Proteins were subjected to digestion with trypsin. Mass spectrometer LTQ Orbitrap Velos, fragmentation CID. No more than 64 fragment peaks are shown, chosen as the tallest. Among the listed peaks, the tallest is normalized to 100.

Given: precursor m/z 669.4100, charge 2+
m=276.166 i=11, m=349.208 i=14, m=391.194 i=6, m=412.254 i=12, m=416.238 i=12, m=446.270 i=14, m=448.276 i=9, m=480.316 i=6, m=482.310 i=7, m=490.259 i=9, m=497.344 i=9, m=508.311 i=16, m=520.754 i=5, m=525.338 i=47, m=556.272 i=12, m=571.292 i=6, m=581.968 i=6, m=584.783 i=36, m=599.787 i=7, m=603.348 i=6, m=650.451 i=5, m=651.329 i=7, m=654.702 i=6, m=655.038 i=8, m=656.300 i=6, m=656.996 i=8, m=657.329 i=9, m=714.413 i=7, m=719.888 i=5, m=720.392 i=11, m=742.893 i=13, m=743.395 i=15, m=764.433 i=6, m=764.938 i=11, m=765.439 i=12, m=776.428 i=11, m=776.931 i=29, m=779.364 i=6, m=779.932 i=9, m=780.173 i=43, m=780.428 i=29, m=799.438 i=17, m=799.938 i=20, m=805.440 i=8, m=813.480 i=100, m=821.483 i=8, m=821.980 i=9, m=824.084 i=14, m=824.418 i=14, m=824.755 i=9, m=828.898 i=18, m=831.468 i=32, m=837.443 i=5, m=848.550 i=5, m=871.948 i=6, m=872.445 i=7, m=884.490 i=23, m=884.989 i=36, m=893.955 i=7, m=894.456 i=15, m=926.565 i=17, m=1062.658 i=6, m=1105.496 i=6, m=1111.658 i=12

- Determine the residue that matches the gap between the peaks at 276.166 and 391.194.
  They sit 115.028 apart, and that matches aspartate (D) (residue mass 115.027).

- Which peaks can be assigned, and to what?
  m/z 813.480: y7
m/z 525.338: b5
m/z 926.565: y8
m/z 508.311: b5-NH3
m/z 412.254: b4
m/z 1111.658: y10
m/z 276.166: y2
m/z 490.259: y4
m/z 497.344: a5
m/z 1062.658: b10
m/z 391.194: y3
m/z 603.348: y5
m/z 848.550: b8

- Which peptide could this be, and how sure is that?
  {"LLGQIPLIVDTR": "very high, 99%"}

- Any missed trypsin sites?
  None present.